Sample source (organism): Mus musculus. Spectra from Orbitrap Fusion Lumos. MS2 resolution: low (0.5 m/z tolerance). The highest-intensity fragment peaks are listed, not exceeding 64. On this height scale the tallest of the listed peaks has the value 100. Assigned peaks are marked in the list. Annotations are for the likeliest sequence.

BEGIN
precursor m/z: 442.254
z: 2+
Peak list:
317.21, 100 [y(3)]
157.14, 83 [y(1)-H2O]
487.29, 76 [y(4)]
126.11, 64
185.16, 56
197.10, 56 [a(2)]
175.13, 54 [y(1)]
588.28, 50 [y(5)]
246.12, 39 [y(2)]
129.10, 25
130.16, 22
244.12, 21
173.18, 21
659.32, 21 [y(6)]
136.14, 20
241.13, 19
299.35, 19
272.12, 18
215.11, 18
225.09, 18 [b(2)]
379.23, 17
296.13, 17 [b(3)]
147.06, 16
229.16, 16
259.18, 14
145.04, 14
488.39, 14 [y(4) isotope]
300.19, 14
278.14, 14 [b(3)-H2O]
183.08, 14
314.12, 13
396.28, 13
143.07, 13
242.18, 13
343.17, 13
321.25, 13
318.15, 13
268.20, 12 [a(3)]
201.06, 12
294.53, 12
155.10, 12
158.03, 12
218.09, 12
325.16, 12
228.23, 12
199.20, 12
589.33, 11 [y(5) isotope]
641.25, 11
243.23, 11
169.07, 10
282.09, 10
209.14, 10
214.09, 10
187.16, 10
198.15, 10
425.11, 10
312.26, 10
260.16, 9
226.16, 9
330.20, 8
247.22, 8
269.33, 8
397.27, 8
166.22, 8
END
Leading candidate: [Ammonia-loss]-QLATK[Acetyl]AAR
Estimated confidence: 99%
Lower-ranked matches: none close
Chemical formula: C38H66N12O12
Intensity explained: 43%
Neutral mass: 882.493 Da